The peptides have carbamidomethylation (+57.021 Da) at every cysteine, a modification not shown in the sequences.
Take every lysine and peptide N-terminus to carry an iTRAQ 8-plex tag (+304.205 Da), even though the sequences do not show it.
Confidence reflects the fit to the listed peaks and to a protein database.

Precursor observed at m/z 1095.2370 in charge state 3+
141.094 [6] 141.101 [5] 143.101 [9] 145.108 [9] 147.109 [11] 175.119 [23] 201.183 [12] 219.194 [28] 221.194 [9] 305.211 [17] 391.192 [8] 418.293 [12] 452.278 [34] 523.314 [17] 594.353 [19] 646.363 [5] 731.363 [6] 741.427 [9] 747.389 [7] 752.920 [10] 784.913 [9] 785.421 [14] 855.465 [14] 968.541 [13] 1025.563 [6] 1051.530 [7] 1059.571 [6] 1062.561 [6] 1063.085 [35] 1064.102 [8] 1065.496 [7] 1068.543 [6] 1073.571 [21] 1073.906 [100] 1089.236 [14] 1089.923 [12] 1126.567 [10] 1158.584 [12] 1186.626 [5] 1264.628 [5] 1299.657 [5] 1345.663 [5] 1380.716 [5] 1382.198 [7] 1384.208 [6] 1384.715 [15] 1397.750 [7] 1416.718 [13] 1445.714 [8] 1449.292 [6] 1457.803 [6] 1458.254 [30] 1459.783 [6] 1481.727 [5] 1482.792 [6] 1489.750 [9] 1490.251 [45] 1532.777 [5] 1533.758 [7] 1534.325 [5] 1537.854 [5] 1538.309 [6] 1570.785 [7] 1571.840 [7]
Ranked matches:
1) FAAFNIGCLVTTDKAGNM[Oxidation]TGVVSER at M+1 60%
2) FAAFNIGCLVTTDKAGN[Deamidated]M[Oxidation]TGVVSER 5%
A deamidated peptide is hard to tell from a heavier isotope of the unmodified one.
Marked peaks for the first candidate: {"1073.906": "precursor-CH4SO+++ 13C", "1490.251": "b23++", "452.278": "b1+", "175.119": "y1+", "1073.571": "precursor-CH4SO+++", "594.353": "b3+", "523.314": "b2+", "305.211": "intact tag", "1089.236": "precursor-NH3+++", "855.465": "b5+", "785.421": "y12++ 13C", "968.541": "b6+", "752.920": "y12-CH4SO++", "784.913": "y12++", "741.427": "b4+", "391.192": "y3+", "747.389": "y7+", "1397.750": "b10+", "1065.496": "y10+", "1025.563": "b7+", "646.363": "y6+", "1380.716": "y23++", "1186.626": "b17-NH3++"}

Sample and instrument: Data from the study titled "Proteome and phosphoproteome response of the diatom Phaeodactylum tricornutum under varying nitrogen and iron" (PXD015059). The biological source of the sample is Phaeodactylum tricornutum. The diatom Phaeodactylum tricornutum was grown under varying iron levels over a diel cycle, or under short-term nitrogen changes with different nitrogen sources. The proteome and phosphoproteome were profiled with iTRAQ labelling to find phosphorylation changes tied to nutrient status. Sample conditions: material: cells. The proteins had been digested by trypsin. What were the spectra measured on? LTQ Orbitrap Velos.